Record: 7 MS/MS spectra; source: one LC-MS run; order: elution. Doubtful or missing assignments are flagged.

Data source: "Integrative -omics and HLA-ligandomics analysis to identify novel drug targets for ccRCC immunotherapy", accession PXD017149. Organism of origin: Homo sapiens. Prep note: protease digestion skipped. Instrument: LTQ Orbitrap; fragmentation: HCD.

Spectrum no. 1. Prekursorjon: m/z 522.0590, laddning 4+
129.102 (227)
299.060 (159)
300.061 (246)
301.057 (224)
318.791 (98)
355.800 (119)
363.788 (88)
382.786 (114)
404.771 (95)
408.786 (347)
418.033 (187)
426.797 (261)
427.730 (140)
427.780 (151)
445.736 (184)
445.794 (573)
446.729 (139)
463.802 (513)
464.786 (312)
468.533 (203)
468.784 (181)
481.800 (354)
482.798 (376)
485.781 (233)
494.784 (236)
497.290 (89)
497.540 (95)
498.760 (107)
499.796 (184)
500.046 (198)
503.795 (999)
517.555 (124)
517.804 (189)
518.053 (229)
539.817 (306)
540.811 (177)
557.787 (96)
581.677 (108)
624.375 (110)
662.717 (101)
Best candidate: VDKKAAGAGKVTKSAQKAQKA (uncertain)
Identified fragments: 518.053 p-NH3++++ iso1 | 468.533 y19++++ | 517.804 p-NH3++++ | 468.784 y19++++ iso1 | 517.555 p-H2O++++ | 624.375 y19+++ | 581.677 y18+++ | 662.717 y20+++ | 497.540 y20++++ iso1 | 497.290 y20++++

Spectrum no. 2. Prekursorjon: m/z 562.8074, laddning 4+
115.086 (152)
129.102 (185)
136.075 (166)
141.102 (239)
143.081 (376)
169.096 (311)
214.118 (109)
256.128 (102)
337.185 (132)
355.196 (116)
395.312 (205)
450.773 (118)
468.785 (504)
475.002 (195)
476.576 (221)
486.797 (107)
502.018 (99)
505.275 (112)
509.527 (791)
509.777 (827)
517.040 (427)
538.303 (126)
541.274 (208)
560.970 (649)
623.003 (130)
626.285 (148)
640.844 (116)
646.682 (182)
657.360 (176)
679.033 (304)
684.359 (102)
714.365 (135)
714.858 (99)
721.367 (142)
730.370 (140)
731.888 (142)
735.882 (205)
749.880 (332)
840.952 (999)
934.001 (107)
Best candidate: AAAPASVPAQAPKRTQAPTKASE (probable)
Error: +1.5 ppm
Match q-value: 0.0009
Identified fragments: 840.952 y16++ | 509.777 y20++++ iso1 | 509.527 y20++++ | 560.970 y16+++ | 143.081 b2 | 679.033 y20+++ | 646.682 y19+++ | 657.360 y12++ | 115.086 a2 | 623.003 y18+++ | 355.196 internal PASV | 214.118 b3 | 934.001 y18++ | 684.359 y13-NH3++ | 256.128 internal PAS

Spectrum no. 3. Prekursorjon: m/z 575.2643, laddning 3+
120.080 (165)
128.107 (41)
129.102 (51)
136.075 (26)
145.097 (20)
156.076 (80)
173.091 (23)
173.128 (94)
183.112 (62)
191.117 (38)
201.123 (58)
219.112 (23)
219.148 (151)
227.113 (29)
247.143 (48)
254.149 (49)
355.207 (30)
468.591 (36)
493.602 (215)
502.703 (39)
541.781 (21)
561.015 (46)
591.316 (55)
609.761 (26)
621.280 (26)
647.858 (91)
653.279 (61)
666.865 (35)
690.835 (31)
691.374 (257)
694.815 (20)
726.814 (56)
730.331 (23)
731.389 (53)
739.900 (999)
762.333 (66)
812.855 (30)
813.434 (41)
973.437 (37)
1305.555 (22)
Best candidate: VTAFSNMDDM(ox)LQKAH (probable)
Error: +0.3 ppm
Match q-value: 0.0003
Identified fragments: 120.080 F immonium | 173.128 a2 | 156.076 y1 | 762.333 y13++ | 183.112 b2-H2O | 653.279 y11++ | 201.123 b2 | 726.814 y12++ | 254.149 b3-H2O | 973.437 y8 | 812.855 y14++ | 355.207 y3 | 227.113 y2 | 609.761 y10++ | 621.280 y11-CH4SO++ | 730.331 y13-CH4SO++ | 1305.555 y11 | 694.815 y12-CH4SO++

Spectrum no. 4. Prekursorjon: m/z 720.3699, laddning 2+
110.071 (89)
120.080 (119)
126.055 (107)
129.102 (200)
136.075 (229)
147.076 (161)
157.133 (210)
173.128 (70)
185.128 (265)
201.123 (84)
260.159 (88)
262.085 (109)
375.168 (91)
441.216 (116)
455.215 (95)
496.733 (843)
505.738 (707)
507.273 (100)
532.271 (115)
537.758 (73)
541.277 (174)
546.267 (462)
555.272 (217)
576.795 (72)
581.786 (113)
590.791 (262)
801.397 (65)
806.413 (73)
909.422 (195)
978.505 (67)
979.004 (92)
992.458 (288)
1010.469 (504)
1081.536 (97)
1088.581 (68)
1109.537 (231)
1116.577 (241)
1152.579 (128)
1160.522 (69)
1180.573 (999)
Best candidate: M(ox)NLQRSYTVAIAG (secure)
Error: +1.0 ppm
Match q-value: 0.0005
Identified fragments: 1180.573 b10 | 496.733 b8-H2O++ | 505.738 b8++ | 1010.469 b8 | 546.267 b9-H2O++ | 992.458 b8-H2O | 185.128 internal AI | 590.791 b10++ | 1116.577 b10-CH4SO | 1109.537 b9 | 136.075 Y immonium | 555.272 b9++ | 157.133 internal AI-CO | 909.422 b7 | 147.076 y2 | 1152.579 a10 | 581.786 b10-H2O++ | 262.085 b2 | 1081.536 a9 | 455.215 b7++ | 375.168 b3 | 260.159 y3 | 201.123 internal TV | 173.128 internal TV-CO

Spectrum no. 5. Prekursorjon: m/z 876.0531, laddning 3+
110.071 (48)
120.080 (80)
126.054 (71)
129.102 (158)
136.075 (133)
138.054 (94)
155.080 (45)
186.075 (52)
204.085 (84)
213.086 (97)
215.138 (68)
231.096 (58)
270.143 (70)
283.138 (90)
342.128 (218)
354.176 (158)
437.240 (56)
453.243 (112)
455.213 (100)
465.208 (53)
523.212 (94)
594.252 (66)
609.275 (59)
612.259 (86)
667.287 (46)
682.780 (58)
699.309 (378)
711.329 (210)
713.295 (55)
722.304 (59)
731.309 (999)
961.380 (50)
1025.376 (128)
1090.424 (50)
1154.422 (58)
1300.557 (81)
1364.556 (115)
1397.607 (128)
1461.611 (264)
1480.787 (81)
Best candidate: EEPNAAVPDEIPPLEGDEDASRM(ox)E (probable)
Error: -0.5 ppm
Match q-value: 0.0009
Identified fragments: 731.309 y13++ | 699.309 y13-CH4SO++ | 1461.611 y13 | 342.128 internal PDE | 711.329 b7 | 354.176 internal PNAA | 1025.376 y9 | 1397.607 y13-CH4SO | 1364.556 y12 | 453.243 internal PNAAV | 455.213 internal PDEI | 213.086 internal PD | 523.212 b5-H2O | 283.138 internal PNA | 612.259 b6 | 1300.557 y12-CH4SO | 594.252 b6-H2O | 722.304 y13-H2O++ | 231.096 a2 | 682.780 y12++ | 1154.422 y10 | 437.240 internal EIPP | 1090.424 y10-CH4SO | 961.380 y9-CH4SO

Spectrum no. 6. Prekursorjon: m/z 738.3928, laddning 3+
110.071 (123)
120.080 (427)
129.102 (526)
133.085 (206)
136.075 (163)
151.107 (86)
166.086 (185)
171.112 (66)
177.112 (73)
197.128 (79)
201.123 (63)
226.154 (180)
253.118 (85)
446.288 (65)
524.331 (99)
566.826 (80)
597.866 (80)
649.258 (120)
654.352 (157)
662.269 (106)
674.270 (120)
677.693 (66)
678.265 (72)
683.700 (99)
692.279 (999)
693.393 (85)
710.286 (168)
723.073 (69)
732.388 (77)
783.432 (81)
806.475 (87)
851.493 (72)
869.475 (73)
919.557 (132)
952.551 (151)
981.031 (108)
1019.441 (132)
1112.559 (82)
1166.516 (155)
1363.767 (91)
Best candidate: (pyro)-QLPKKDIIKFLQEHGSDSF (secure)
Error: +1.7 ppm
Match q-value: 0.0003
Identified fragments: 120.080 F immonium | 166.086 y1 | 1166.516 y10 | 919.557 b8 | 1019.441 y9 | 110.071 H immonium | 649.258 y6 | 981.031 b17++ | 524.331 b9++ | 806.475 b7 | 253.118 y2 | 693.393 b6 | 597.866 b10++ | 197.128 a2 | 732.388 p-H2O+++ | 851.493 b14++

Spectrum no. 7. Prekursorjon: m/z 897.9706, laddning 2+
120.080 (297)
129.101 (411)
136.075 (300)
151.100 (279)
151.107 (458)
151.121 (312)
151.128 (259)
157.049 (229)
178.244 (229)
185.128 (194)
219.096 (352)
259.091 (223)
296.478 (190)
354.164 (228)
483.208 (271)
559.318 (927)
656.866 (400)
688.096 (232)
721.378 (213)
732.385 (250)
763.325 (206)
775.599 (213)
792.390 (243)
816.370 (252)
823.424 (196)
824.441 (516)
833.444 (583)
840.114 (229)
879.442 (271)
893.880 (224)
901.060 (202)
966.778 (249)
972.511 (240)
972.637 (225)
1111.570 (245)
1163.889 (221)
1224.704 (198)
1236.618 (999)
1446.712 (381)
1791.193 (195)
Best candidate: (pyro)-QLEELARQAVDRALAE (probable)
Error: -0.3 ppm
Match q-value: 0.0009
Identified fragments: 1236.618 b11 | 559.318 y5 | 833.444 y15-H2O++ | 824.441 b15++ | 656.866 y12++ | 1446.712 b13-NH3 | 219.096 y2 | 483.208 b4 | 732.385 b13++ | 1111.570 y10-NH3 | 972.511 y9 | 354.164 b3 | 259.091 internal EE | 721.378 y13++ | 823.424 b7 | 185.128 internal LA